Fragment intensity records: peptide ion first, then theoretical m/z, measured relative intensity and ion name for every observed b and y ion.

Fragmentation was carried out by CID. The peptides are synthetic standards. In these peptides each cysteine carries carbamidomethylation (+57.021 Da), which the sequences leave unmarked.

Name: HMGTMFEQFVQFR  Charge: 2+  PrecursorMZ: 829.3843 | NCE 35
1389.662 | 100% (y11);
1100.552 | 44% (y8);
1231.593 | 23% (y9);
953.484 | 21% (y7);
269.107 | 17% (b2);
450.246 | 15% (y3);
1520.703 | 15% (y12);
1208.523 | 15% (b10);
1332.641 | 15% (y10);
760.855 | 14% (y12^2);
696.383 | 14% (y5);
549.314 | 12% (y4);
558.216 | 9% (b5);
705.285 | 9% (b6);
1336.581 | 8% (b11);
1109.454 | 8% (b9);
322.187 | 7% (y2);
962.386 | 6% (b8);
1483.650 | 5% (b12);
427.176 | 5% (b4);
824.441 | 3% (y6);
555.231 | 3% (b9^2);
326.128 | 3% (b3);
616.300 | 2% (y9^2);
666.824 | 1% (y10^2);
834.327 | 1% (b7);
477.246 | 1% (y7^2);
353.146 | 1% (b6^2);
481.697 | 1% (b8^2)

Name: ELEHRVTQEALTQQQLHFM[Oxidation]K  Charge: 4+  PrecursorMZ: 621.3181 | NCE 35
588.795 | 100% (y9^2);
747.380 | 70% (y18^3);
645.337 | 62% (y10^2);
597.971 | 42% (b15^3);
680.856 | 37% (y11^2);
681.352 | 37% (b17^3);
578.276 | 33% (y4);
745.377 | 26% (y12^2);
658.679 | 25% (y16^3);
691.360 | 23% (y5);
653.841 | 22% (b11^2);
441.217 | 19% (y3);
819.418 | 15% (y6);
809.406 | 14% (y13^2);
859.930 | 13% (y14^2);
606.645 | 12% (y15^3);
561.781 | 11% (b9^2);
947.477 | 11% (y7);
538.271 | 10% (y8^2);
474.242 | 10% (y7^2);
768.394 | 9% (b13^2);
497.254 | 8% (y12^3);
497.259 | 8% (b8^2);
832.424 | 8% (b14^2);
896.453 | 7% (b15^2);
512.599 | 7% (b13^3);
294.148 | 6% (y2);
289.641 | 6% (y4^2);
555.285 | 6% (b14^3);
573.623 | 6% (y14^3);
454.240 | 5% (y11^3);
433.230 | 4% (b7^2);
539.940 | 4% (y13^3);
346.183 | 4% (y5^2);
430.561 | 4% (y10^3);
410.213 | 4% (y6^2);
635.666 | 4% (b16^3);
1176.583 | 3% (y9);
382.706 | 3% (b6^2);
865.453 | 3% (b7);
764.405 | 3% (b6);
909.464 | 3% (y15^2);
243.134 | 3% (b2);
469.912 | 2% (b12^3);
509.235 | 2% (b4);
398.535 | 2% (b10^3);
952.995 | 2% (b16^2);
1289.667 | 2% (y10);
392.866 | 2% (y9^3);
665.337 | 2% (b5);
374.856 | 2% (b9^3);
372.177 | 2% (b3);
436.230 | 2% (b11^3);
333.172 | 1% (b5^2);
1075.535 | 1% (y8);
289.156 | 1% (b7^3);
255.121 | 1% (b4^2);
255.473 | 1% (b6^3);
993.511 | 1% (b8);
222.450 | 1% (b5^3);
231.125 | 1% (y5^3);
273.811 | 1% (y6^3);
1407.723 | 1% (b12);
316.497 | 1% (y7^3);
1193.591 | 1% (b10);
1306.675 | 1% (b11);
1122.554 | 1% (b9);
221.112 | 1% (y3^2);
1056.044 | 1% (y17^2);
987.515 | 1% (y16^2)

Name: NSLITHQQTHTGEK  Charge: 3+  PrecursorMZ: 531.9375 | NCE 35
696.865 | 100% (y12^2);
640.323 | 84% (y11^2);
583.781 | 67% (y10^2);
740.381 | 25% (y13^2);
315.166 | 20% (b3);
512.265 | 12% (b9^2);
631.318 | 12% (b11^2);
464.728 | 11% (y8^2);
724.350 | 10% (b13^2);
202.082 | 10% (b2);
672.331 | 4% (y6);
428.250 | 4% (b4);
571.283 | 3% (y5);
434.225 | 3% (y4);
928.448 | 2% (y8);
800.390 | 1% (y7);
580.794 | 1% (b10^2);
666.357 | 1% (b6);
333.177 | 1% (y3);
397.711 | 1% (b7^2);
461.741 | 1% (b8^2);
286.145 | 1% (y5^2);
533.257 | 1% (y9^2);
336.669 | 1% (y6^2);
1065.507 | 1% (y9);
276.155 | 1% (y2);
1166.555 | 1% (y10);
167.092 | 1% (y3^2);
1023.522 | 1% (b9);
794.416 | 1% (b7);
922.474 | 1% (b8);
147.113 | 1% (y1);
217.616 | 1% (y4^2);
529.298 | 1% (b5)

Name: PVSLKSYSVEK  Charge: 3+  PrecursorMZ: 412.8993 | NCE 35
520.785 | 100% (y9^2);
570.319 | 33% (y10^2);
712.351 | 11% (y6);
462.256 | 11% (y4);
525.340 | 8% (b5);
197.128 | 8% (b2);
625.319 | 6% (y5);
420.727 | 5% (y7^2);
397.245 | 4% (b4);
356.679 | 4% (y6^2);
545.793 | 4% (b10^2);
147.113 | 3% (y1);
284.160 | 3% (b3);
263.173 | 2% (b5^2);
306.689 | 2% (b6^2);
477.269 | 2% (y8^2);
840.446 | 2% (y7);
276.155 | 2% (y2);
375.224 | 1% (y3);
481.271 | 1% (b9^2);
388.221 | 1% (b7^2);
961.535 | 1% (b9);
313.163 | 1% (y5^2);
862.467 | 1% (b8);
612.372 | 1% (b6);
431.737 | 1% (b8^2);
953.530 | 1% (y8);
775.435 | 1% (b7);
188.116 | 1% (y3^2);
231.632 | 1% (y4^2);
1040.562 | 1% (y9)

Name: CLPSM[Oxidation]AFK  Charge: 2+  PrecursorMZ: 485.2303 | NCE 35
696.339 | 100% (y6);
274.122 | 23% (b2);
348.673 | 6% (y6^2);
823.348 | 2% (b7);
599.286 | 1% (y5);
371.175 | 1% (b3);
676.279 | 1% (b6);
294.181 | 1% (y2);
458.207 | 1% (b4);
147.113 | 1% (y1);
365.218 | 1% (y3);
809.423 | 1% (y7);
512.254 | 1% (y4);
405.215 | 1% (y7^2);
605.242 | 1% (b5);
300.147 | 1% (y5^2)

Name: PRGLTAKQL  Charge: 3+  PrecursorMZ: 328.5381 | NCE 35
426.756 | 100% (b8^2);
459.293 | 89% (y4);
424.267 | 79% (b4);
263.161 | 78% (b5^2);
280.674 | 49% (y5^2);
254.161 | 44% (b2);
388.255 | 40% (y3);
311.183 | 36% (b3);
298.679 | 33% (b6^2);
132.102 | 30% (y1);
362.727 | 28% (b7^2);
212.637 | 28% (b4^2);
560.340 | 27% (y5);
525.314 | 14% (b5);
260.160 | 13% (y2);
230.150 | 13% (y4^2);
596.352 | 11% (b6);
724.446 | 7% (b7);
156.095 | 4% (b3^2);
127.584 | 3% (b2^2);
337.216 | 1% (y6^2);
673.424 | 1% (y6);
730.446 | 1% (y7)

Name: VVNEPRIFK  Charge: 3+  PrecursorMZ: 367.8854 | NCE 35
452.256 | 100% (y7^2);
501.790 | 26% (y8^2);
330.713 | 20% (y5^2);
199.144 | 9% (b2);
442.230 | 3% (b4);
660.419 | 1% (y5);
395.235 | 1% (y6^2);
313.187 | 1% (b3);
147.113 | 1% (y1);
478.272 | 1% (b8^2);
348.195 | 1% (b6^2);
404.737 | 1% (b7^2);
294.181 | 1% (y2);
808.468 | 1% (b7);
789.462 | 1% (y6);
407.265 | 1% (y3);
204.136 | 1% (y3^2);
539.282 | 1% (b5);
563.366 | 1% (y4);
695.383 | 1% (b6);
903.505 | 1% (y7)

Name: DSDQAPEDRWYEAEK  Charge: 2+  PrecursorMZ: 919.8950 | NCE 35
862.382 | 100% (y14^2);
761.352 | 56% (y12^2);
1322.601 | 42% (y10);
981.479 | 29% (y7);
1492.598 | 18% (b12);
661.804 | 18% (y10^2);
1692.677 | 15% (b14);
818.866 | 12% (y13^2);
1363.555 | 11% (b11);
517.189 | 11% (b5);
697.323 | 10% (y11^2);
1563.635 | 10% (b13);
347.193 | 9% (y3);
1096.506 | 9% (y8);
1393.638 | 7% (y11);
1200.492 | 6% (b10);
639.298 | 5% (y5);
1014.412 | 4% (b9);
825.378 | 4% (y6);
476.235 | 4% (y4);
782.321 | 4% (b13^2);
858.311 | 4% (b8);
743.284 | 3% (b7);
446.152 | 3% (b4);
846.842 | 2% (b14^2);
746.802 | 2% (b12^2);
1225.548 | 2% (y9);
276.155 | 2% (y2);
548.757 | 2% (y8^2);
682.281 | 1% (b11^2);
318.093 | 1% (b3);
491.243 | 1% (y7^2);
614.242 | 1% (b6);
507.710 | 1% (b9^2);
600.749 | 1% (b10^2);
613.278 | 1% (y9^2);
1521.697 | 1% (y12);
1636.724 | 1% (y13)

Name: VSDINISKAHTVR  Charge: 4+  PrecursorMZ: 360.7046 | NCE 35
513.296 | 100% (y9^2);
456.275 | 43% (y8^2);
188.121 | 27% (y3^2);
569.838 | 13% (y10^2);
529.262 | 10% (b5);
512.294 | 5% (y4);
583.331 | 4% (y5);
304.519 | 3% (y8^3);
415.219 | 2% (b4);
627.352 | 2% (y11^2);
256.651 | 2% (y4^2);
633.346 | 1% (b12^2);
533.288 | 1% (b10^2);
422.566 | 1% (b12^3);
389.544 | 1% (b11^3);
642.346 | 1% (b6);
798.458 | 1% (y7);
171.436 | 1% (y4^3);
711.426 | 1% (y6);
237.814 | 1% (y6^3);
137.597 | 1% (y2^2);
729.378 | 1% (b7);
911.542 | 1% (y8);
857.473 | 1% (b8);
928.510 | 1% (b9)

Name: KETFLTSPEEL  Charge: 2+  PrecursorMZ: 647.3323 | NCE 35
720.393 | 100% (b6);
574.272 | 94% (y5);
487.240 | 89% (y4);
581.785 | 82% (b10^2);
807.425 | 81% (b7);
619.345 | 65% (b5);
675.320 | 32% (y6);
1033.520 | 25% (b9);
506.261 | 20% (b4);
788.404 | 20% (y7);
1162.563 | 14% (b10);
517.264 | 5% (b9^2);
935.472 | 5% (y8);
359.193 | 5% (b3);
261.145 | 4% (y2);
258.145 | 4% (b2);
904.477 | 3% (b8);
1036.520 | 3% (y9);
390.187 | 2% (y3);
452.742 | 1% (b8^2);
404.216 | 1% (b7^2);
310.176 | 1% (b5^2)

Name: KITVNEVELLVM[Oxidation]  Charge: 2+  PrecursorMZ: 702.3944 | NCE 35
1238.735 | 100% (b11);
1139.667 | 99% (b10);
619.871 | 58% (b11^2);
620.332 | 58% (y5);
1026.583 | 51% (b9);
570.337 | 40% (b10^2);
265.122 | 38% (y2);
784.456 | 29% (b7);
913.499 | 23% (b8);
378.206 | 18% (y3);
685.388 | 18% (b6);
491.290 | 14% (y4);
962.486 | 11% (y8);
513.795 | 10% (b9^2);
442.302 | 9% (b4);
719.401 | 9% (y6);
556.345 | 7% (b5);
1162.602 | 3% (y10);
848.443 | 3% (y7);
1061.555 | 2% (y9);
343.198 | 2% (b6^2);
343.234 | 2% (b3);
242.186 | 1% (b2);
457.253 | 1% (b8^2);
1275.687 | 1% (y11);
392.732 | 1% (b7^2)

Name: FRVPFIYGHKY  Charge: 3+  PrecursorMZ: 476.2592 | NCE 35
667.320 | 100% (y5);
647.366 | 94% (b5);
504.257 | 52% (y4);
334.164 | 50% (y5^2);
760.450 | 45% (b6);
310.176 | 44% (y2);
623.348 | 33% (b10^2);
380.729 | 26% (b6^2);
462.261 | 15% (b7^2);
559.301 | 14% (b9^2);
390.706 | 13% (y6^2);
403.245 | 12% (b3);
447.235 | 12% (y3);
780.404 | 11% (y6);
324.187 | 8% (b5^2);
182.081 | 6% (y1);
252.632 | 6% (y4^2);
250.653 | 6% (b4^2);
304.177 | 3% (b2);
562.300 | 3% (y9^2);
490.771 | 2% (b8^2);
980.535 | 2% (b8);
923.514 | 2% (b7);
224.121 | 2% (y3^2);
512.766 | 2% (y8^2);
500.298 | 1% (b4);
640.351 | 1% (y10^2);
464.240 | 1% (y7^2);
927.472 | 1% (y7);
1117.594 | 1% (b9);
202.126 | 1% (b3^2);
1024.525 | 1% (y8)